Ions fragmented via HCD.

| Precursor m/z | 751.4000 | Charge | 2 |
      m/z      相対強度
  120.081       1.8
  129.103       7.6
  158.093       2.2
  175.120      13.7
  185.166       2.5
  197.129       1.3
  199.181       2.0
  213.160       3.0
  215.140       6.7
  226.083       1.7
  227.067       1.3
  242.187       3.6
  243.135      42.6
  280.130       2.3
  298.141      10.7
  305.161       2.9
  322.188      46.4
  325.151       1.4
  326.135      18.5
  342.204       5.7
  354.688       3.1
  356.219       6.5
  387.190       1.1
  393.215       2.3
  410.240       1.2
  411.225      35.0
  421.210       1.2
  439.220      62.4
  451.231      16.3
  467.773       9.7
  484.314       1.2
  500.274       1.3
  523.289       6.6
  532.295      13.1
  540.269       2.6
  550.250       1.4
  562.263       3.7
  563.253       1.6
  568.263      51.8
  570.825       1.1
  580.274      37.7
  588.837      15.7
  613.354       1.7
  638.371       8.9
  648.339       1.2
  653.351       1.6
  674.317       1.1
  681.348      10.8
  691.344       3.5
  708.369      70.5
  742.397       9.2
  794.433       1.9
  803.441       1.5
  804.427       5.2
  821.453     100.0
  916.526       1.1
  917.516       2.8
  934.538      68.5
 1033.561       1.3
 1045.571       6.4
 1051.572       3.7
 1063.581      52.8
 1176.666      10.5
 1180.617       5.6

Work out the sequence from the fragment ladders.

The 2+ precursor ion, m/z 751.4000, has neutral mass 1500.785 Da.

y ladder as read from the C-terminus, with water plus a proton (19.018) as the base:
y1 175.120: +156.102 = R
y2 322.188: +147.068 = F
y3 451.231: +129.043 = E
y4 580.274: +129.043 = E
y5 708.369: +128.095 = K
y6 821.453: +113.084 = L/I
y7 934.538: +113.085 = L/I
y8 1063.581: +129.043 = E
y9 1176.666: +113.085 = L/I
From the final y ion to the whole peptide (MH+): 325.13 = unidentified residues

b ions read from the N-terminal end; the starting point is a proton (1.007):
b? 227.067: +226.060 = unidentified residues
b? 326.135: +99.068 = V
b? 439.220: +113.085 = L/I
b? 568.263: +129.043 = E
b? 681.348: +113.085 = L/I
b? 794.433: +113.085 = L/I
b? 1051.572: +257.139 = a gap that may be E + K, or R + T (this step gives no order)
b? 1180.617: +129.045 = E
Going from the last b ion to the whole peptide (MH+ minus water): 303.17 = a gap that may be F + R (this step gives no order)

These steps get as far as [226.060 Da]VLELLKEEFR, leaving the gaps open. Mass does not tell L from I, so L stands for either.

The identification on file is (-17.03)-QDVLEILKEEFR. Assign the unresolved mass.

226.060 Da is (-17.03)-QD, whose residues add up to 226.059.
Peptide mass: 1500.782 Da (calculated).

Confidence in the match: 0.99
Peak identities: {"y_6": 821.453, "y_5": 708.369, "y_7": 934.538, "b_4": 439.220, "y_8": 1063.581, "b_5": 568.263, "y_2": 322.188, "int LE": 243.135, "y_4": 580.274, "a_4": 411.225, "b_3": 326.135, "y_3": 451.231, "y_9 2+": 588.837, "y_1": 175.120, "y_8 2+": 532.295, "b_6": 681.348, "a_3": 298.141, "y_9": 1176.666, "y_7 2+": 467.773, "precursor-H2O 2+": 742.397, "y_10 2+": 638.371, "int LE-CO": 215.140, "y_8-H2O 2+": 523.289, "int LEI": 356.219, "y_8-H2O": 1045.571, "int VLE": 342.204, "b_10": 1180.617, "y_6-NH3": 804.427, "b_9": 1051.572, "y_4-H2O": 562.263, "int LK": 242.187, "y_5-NH3": 691.344, "int VL": 213.160, "y_2-NH3": 305.161, "y_7-NH3": 917.516, "a_5": 540.269, "int VL-CO": 185.166, "y_1-NH3": 158.093, "b_7": 794.433, "Imm-F": 120.081, "y_4-NH3": 563.253, "a_6": 653.351, "y_6-H2O": 803.441, "b_5-H2O": 550.250, "b_2": 227.067, "int LKEE": 500.274, "b_9-H2O": 1033.561, "b_4-H2O": 421.210, "int EILK": 484.314, "int KEE": 387.190, "y_7-H2O": 916.526}